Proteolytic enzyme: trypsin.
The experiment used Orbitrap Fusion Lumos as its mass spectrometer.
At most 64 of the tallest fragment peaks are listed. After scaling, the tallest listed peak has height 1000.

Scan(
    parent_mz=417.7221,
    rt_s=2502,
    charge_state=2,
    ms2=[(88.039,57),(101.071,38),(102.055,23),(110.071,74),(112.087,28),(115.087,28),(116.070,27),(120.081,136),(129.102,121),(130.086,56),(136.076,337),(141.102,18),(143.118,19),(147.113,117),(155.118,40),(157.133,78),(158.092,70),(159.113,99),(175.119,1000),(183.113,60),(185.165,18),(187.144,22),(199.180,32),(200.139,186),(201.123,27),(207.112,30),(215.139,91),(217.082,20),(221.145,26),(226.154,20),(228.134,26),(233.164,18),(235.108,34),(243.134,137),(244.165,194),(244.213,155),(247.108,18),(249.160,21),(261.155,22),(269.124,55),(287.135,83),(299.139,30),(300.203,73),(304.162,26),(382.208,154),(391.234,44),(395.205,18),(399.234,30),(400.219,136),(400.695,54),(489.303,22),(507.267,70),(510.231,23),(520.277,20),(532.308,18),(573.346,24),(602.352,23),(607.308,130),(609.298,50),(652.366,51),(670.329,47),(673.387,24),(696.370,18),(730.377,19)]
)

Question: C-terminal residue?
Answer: Lysine [K].

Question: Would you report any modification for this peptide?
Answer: None to report.

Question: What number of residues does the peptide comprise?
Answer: Residues: 7.

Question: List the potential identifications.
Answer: NLSEFPK
Match probability: 0.99
Close rivals: n/a

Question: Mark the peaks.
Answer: 147.11 is y(1) | 244.17 is y(2) | 391.23 is y(3) | 520.28 is y(4) | 607.31 is y(5) | 304.16 is y(5)(2+) | 228.13 is b(2) | 129.10 is y(1)-18 | 130.09 is y(1)-17 | 226.15 is y(2)-18 | 200.14 is a(2) | 102.06 is imm(E) | 120.08 is imm(F)

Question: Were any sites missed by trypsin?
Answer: None present.